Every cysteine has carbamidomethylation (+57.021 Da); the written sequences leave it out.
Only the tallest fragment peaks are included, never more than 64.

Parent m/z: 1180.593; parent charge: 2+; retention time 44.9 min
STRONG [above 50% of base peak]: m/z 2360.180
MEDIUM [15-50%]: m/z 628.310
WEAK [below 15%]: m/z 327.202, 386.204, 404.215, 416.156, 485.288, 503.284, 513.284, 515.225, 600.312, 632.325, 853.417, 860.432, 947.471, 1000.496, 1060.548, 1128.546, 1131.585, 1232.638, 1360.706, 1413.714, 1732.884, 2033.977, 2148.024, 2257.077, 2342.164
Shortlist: {"LVNWDPQFQTAISDLEVEQK": "secure"}
Theoretical neutral mass: 2359.1696 Da; Matched intensity: 96%; Protein: Valine--tRNA ligase (valS, Q9A8N3); Location: 173-192; Protein's organism: Caulobacter vibrioides; Measured neutral mass: 2359.171 Da
Peak labels: b3 (327.202), y3-H2O (386.204), y3 (404.215), NWD internal (416.156), a4 (485.288), y4 (503.284), b4 (513.284), VNWD internal (515.225), a5 (600.312), b5 (628.310), y5 (632.325), b7 (853.417), y7 (860.432), y8 (947.471), b8 (1000.496), y9 (1060.548), b9 (1128.546), y10 (1131.585), y11 (1232.638), y12 (1360.706), b12 (1413.714), y15 (1732.884), y17 (2033.977), y18 (2148.024), prec (2360.180)

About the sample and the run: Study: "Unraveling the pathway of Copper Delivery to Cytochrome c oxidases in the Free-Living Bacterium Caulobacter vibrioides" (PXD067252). The origin of the sample is Caulobacter vibrioides NA1000. Sample details: strain: NA1000; material: whole cells. Peptides were produced with trypsin as the protease. Instrument = timsTOF Pro.